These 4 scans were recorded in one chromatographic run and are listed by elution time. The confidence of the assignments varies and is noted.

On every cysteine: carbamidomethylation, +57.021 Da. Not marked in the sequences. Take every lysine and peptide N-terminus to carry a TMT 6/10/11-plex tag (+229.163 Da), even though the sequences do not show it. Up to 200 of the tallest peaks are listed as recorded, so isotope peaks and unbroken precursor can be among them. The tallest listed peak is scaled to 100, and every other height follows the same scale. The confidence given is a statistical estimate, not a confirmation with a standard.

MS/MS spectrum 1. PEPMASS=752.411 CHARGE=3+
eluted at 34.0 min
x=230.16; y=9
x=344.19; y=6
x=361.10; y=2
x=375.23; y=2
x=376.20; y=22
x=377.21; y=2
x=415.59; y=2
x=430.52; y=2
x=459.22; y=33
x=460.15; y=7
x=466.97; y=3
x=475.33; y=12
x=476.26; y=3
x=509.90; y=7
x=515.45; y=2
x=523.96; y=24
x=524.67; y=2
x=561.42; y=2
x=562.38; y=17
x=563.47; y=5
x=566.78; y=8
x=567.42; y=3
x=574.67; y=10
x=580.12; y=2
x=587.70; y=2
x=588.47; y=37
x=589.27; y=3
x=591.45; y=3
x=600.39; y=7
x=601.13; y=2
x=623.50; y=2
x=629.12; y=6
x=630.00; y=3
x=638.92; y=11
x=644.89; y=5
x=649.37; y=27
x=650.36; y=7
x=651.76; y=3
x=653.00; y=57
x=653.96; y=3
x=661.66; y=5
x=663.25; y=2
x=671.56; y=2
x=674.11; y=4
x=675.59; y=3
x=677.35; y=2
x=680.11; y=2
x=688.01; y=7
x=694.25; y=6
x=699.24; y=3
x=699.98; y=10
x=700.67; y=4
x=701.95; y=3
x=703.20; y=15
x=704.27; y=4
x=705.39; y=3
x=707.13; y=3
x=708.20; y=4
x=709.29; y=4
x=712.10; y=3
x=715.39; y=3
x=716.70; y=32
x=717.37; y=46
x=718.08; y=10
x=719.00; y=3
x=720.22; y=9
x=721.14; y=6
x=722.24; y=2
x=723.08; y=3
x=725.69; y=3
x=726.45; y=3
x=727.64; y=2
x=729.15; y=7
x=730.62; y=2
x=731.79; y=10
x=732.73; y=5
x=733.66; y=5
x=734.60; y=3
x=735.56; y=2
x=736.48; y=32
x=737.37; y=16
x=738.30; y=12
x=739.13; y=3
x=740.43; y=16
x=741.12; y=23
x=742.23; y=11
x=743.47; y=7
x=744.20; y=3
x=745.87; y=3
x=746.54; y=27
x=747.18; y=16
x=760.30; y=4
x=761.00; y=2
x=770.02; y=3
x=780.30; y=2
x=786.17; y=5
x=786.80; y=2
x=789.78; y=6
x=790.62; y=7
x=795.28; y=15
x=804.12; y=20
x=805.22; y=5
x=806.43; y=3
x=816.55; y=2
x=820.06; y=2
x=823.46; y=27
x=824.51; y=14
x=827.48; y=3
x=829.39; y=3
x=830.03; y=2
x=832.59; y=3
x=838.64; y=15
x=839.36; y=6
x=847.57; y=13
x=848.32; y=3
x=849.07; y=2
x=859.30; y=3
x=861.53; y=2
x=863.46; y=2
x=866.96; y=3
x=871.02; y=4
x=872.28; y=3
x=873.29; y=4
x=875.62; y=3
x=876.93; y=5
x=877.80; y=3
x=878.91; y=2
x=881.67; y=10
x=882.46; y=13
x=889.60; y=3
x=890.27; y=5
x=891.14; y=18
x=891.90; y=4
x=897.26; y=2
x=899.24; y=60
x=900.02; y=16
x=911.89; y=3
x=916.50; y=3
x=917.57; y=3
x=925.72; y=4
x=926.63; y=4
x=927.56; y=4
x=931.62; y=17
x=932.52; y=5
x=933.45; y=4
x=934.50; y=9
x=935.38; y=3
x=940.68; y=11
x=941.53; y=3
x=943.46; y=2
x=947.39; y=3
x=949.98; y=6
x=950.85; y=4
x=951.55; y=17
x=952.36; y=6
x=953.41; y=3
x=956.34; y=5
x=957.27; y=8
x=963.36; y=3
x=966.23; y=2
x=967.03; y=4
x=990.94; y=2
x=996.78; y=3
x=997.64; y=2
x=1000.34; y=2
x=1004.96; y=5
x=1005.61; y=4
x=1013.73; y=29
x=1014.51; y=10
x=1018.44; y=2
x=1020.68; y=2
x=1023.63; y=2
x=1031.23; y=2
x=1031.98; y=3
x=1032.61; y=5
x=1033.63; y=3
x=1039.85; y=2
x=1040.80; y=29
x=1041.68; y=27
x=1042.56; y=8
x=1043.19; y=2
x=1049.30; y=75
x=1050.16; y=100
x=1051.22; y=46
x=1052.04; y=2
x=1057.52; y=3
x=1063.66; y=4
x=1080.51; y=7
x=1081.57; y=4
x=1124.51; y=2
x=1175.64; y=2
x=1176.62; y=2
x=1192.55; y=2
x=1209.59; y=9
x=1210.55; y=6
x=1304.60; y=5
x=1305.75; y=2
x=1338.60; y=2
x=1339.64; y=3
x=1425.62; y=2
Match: unassigned
Neutral mass: 2254.211 Da

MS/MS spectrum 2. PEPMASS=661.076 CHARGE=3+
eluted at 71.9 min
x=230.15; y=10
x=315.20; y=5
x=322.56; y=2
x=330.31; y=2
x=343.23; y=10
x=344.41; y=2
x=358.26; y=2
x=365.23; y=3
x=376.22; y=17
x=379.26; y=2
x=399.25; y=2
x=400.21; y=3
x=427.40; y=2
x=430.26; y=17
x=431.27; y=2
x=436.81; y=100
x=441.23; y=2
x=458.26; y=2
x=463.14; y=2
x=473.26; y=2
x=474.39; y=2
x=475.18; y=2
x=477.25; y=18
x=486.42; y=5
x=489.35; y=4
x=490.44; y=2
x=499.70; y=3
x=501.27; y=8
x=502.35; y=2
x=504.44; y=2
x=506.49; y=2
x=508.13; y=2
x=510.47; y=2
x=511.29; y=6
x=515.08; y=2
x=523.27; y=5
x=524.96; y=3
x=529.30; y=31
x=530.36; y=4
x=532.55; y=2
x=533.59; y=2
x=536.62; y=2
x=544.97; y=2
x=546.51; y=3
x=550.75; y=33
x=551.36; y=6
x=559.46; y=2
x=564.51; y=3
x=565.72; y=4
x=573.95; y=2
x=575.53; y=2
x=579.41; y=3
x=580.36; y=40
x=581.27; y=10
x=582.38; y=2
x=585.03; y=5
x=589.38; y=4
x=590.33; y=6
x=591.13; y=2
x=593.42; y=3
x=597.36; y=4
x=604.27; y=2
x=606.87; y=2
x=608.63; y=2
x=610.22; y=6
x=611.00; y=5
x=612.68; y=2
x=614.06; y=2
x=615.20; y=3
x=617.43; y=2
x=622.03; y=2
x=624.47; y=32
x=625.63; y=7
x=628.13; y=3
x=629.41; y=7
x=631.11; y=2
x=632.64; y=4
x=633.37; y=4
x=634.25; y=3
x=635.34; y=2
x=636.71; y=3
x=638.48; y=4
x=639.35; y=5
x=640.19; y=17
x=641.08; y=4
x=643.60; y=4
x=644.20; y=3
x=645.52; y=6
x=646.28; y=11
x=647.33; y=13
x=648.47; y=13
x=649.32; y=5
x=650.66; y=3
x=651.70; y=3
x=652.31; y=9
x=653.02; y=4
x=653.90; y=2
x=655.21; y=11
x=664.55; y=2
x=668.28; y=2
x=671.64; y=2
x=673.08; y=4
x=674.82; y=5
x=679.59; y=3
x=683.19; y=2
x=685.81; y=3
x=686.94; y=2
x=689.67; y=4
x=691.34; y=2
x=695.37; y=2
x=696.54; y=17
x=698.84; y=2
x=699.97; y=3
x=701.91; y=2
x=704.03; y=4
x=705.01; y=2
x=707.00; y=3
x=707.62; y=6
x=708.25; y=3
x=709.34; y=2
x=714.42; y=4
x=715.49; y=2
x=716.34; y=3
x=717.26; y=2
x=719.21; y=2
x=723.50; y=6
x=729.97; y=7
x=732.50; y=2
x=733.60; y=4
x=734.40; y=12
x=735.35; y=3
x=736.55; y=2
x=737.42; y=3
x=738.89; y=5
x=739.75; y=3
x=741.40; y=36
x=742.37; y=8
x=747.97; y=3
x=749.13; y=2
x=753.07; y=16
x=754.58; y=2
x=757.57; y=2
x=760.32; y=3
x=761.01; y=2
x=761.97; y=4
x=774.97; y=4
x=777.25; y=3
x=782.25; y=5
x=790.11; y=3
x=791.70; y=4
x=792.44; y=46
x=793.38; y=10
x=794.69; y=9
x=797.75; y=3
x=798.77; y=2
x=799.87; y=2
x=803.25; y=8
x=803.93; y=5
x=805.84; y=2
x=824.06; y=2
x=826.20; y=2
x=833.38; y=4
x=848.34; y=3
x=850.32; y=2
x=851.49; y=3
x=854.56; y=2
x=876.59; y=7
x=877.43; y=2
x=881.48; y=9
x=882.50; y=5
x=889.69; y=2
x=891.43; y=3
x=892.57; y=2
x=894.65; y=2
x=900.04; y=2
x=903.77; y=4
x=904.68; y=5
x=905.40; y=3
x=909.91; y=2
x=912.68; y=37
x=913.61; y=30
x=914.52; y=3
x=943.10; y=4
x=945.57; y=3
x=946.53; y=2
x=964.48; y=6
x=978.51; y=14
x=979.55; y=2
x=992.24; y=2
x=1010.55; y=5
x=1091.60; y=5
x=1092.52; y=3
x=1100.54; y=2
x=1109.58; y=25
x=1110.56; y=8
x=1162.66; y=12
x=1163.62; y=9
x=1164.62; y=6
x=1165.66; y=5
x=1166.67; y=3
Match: GKLDVQ[Deamidated]FSGLTK, 98%
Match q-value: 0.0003
Neutral mass: 1980.206 Da
Fragment annotation: y1 376.22; y2 477.25; y3 590.33; y4 647.33; y5 734.40; y6 881.48; y7 1010.55; y8 1109.58; b3 757.57; b4++ 436.81; b6 1100.54; b6++ 550.75; b7++ 624.47; b9++ 696.54; b10++ 753.07; b11++ 803.25; precursor-H2O+++ 655.21; y3 isotope 591.13; y5 isotope 735.35; y6 isotope 882.50; y8 isotope 1110.56

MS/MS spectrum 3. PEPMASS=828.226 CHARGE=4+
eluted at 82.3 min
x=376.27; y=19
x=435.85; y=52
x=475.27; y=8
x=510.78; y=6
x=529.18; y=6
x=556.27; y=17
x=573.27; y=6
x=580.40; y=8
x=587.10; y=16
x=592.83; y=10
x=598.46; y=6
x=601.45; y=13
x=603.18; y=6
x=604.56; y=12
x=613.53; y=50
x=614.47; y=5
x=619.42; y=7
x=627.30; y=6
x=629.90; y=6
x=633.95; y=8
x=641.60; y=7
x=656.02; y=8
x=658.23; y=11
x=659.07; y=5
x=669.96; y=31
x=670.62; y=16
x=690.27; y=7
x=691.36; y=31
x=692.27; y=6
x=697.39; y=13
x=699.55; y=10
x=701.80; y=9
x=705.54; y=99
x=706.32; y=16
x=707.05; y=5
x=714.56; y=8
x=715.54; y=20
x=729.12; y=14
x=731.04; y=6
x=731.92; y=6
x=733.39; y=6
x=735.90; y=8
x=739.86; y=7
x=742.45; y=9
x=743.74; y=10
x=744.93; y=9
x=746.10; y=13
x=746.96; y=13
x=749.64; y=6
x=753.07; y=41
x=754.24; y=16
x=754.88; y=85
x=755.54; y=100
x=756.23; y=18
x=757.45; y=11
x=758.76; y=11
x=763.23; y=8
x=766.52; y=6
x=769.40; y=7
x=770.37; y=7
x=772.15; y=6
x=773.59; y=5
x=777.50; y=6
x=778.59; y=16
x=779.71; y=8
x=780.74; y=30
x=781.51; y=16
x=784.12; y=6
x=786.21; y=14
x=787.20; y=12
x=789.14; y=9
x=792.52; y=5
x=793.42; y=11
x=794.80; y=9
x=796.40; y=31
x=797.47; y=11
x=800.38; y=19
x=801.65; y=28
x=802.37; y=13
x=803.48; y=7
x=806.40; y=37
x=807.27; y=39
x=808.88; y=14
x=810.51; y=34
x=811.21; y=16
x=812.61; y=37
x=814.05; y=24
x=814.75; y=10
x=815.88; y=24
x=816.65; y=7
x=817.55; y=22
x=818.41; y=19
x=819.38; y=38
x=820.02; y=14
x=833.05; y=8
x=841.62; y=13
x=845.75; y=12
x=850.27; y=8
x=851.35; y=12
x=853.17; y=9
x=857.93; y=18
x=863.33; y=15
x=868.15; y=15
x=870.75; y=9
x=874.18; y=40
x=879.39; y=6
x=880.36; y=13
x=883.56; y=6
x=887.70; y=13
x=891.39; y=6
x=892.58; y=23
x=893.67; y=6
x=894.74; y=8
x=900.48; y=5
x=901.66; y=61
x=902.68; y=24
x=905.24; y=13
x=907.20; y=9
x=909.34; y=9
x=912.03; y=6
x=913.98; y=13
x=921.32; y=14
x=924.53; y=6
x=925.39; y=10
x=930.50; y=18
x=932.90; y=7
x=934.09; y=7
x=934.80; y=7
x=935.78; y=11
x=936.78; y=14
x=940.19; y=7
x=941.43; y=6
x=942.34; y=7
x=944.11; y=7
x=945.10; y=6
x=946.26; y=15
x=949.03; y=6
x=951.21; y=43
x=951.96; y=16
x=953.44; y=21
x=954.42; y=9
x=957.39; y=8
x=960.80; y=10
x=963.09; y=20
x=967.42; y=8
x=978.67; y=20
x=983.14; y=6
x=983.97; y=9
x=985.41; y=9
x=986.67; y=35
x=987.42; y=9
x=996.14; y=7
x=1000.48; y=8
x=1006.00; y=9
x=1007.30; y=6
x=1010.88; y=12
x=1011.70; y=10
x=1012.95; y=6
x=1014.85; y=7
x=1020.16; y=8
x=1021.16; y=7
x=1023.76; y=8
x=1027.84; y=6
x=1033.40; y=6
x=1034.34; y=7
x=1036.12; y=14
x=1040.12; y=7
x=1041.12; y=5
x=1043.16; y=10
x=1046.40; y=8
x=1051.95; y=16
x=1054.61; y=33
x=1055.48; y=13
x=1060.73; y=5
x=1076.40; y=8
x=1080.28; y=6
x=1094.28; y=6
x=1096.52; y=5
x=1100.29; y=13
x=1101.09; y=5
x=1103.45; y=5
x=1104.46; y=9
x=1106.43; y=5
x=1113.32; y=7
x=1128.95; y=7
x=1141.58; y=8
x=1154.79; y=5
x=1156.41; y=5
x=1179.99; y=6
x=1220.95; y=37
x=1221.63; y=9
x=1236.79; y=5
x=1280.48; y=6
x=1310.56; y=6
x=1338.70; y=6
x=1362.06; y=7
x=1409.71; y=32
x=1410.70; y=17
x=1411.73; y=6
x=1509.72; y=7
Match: KPADLQNLAPGTHPPFITFN[Deamidated]SEVK, 98%
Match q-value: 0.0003
Neutral mass: 3308.875 Da
Fragment annotation: y1 376.27; y2 475.27; y4 691.36; y5 806.40; y6 953.44; y7 1054.61; y11++ 754.88; y13++ 874.18; y15++ 951.21; y16++ 986.67; y17++ 1043.16; y18++ 1100.29; y20++ 1220.95; b3 755.54; b4++ 435.85; b7++ 613.53; b8 1338.70; b8++ 669.96; b9 1409.71; b9++ 705.54; b12++ 833.05; b13++ 901.66; b17+++ 753.07; y4 isotope 692.27; y6 isotope 954.42; y7 isotope 1055.48; b9 isotope 1410.70

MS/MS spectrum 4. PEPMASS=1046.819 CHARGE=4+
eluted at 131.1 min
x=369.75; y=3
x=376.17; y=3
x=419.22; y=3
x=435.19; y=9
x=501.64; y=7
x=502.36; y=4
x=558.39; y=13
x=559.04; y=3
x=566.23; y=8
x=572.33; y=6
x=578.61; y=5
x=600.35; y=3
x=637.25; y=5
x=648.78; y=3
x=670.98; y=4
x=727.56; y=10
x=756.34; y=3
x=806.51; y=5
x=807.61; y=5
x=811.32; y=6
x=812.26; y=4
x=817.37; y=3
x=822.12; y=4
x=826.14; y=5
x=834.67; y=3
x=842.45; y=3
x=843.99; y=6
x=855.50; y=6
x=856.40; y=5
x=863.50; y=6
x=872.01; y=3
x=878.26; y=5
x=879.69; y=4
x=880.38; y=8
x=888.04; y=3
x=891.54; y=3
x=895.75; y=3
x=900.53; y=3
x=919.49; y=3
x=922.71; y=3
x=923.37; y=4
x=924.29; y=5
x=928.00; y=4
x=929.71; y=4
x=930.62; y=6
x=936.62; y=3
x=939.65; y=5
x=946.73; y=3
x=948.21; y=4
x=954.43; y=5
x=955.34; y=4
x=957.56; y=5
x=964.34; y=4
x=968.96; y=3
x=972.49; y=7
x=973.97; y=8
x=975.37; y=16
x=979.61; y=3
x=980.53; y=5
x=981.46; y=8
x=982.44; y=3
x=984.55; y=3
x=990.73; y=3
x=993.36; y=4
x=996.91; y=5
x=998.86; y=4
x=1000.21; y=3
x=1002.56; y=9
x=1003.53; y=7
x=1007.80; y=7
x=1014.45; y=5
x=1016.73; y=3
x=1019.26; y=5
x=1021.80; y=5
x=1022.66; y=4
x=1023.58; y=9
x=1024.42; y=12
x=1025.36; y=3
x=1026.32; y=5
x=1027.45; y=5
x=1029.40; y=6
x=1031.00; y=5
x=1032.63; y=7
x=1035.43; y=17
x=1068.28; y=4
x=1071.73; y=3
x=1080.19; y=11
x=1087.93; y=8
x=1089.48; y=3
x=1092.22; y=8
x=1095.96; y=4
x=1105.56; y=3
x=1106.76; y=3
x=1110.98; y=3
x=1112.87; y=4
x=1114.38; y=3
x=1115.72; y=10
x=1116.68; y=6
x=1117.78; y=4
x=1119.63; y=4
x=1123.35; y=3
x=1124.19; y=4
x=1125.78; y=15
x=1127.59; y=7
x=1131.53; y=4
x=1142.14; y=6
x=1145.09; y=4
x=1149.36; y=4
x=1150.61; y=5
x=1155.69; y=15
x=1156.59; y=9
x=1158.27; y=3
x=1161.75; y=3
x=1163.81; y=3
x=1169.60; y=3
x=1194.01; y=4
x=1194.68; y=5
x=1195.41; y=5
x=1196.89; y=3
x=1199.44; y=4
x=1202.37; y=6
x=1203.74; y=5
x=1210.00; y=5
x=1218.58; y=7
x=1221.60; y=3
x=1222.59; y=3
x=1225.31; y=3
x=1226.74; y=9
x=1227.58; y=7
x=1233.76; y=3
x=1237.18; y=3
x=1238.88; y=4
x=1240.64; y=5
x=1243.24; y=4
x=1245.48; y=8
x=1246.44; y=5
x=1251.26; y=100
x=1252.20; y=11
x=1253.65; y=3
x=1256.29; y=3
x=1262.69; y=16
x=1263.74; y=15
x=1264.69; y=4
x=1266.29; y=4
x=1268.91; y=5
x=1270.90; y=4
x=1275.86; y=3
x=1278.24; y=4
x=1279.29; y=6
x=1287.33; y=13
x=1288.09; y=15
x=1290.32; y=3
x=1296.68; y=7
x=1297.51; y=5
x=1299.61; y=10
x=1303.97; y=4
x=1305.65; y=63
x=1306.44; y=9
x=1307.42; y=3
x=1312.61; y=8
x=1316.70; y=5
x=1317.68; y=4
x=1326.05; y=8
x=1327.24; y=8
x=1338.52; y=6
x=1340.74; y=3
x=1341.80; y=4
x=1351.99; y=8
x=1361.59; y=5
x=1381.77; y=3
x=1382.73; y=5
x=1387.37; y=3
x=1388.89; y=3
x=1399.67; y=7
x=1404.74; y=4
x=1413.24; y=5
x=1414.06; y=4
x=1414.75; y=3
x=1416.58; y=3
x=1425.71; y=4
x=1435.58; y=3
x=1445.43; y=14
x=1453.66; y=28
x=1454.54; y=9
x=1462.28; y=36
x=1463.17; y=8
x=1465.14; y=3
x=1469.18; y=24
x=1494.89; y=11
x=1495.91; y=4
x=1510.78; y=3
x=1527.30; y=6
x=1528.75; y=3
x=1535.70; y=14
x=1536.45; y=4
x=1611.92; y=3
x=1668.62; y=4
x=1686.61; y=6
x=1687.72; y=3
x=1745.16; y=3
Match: TVAAPSVFIFPPSDEQLKSGTASVVCLLNN[Deamidated]FYPR, 45%; else TVAAPSVFIFPPSDEQLKSGTASVVCLLN[Deamidated]NFYPR, 35%
Neutral mass: 4183.247 Da
Fragment annotation, taking the likeliest candidate: y3 435.19; y6 811.32; y10 1296.68; b4 572.33; b7 855.50; b8 1002.56; b9 1115.72; b9++ 558.39; b10 1262.69; b22++ 1351.99; y13-H2O or y25++ 1535.70; b8 isotope 1003.53; b9 isotope 1116.68; y10 isotope 1297.51

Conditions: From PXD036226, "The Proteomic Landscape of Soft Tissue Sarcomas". Sampled organism(s): Homo sapiens. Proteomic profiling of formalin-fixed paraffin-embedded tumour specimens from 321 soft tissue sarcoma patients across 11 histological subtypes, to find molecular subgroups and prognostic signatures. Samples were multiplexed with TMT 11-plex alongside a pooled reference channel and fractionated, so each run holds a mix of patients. Conditions of this sample: material: formalin-fixed paraffin-embedded tumour tissue; clinical group: soft tissue sarcoma; mixed: 10 sarcoma patient samples plus pooled reference; fraction: high-pH fraction 05. The digestion used trypsin. The peptide ions were fragmented by CID; the mass spectrometer was Orbitrap Fusion Lumos. MS2 resolution: low (0.5 m/z tolerance).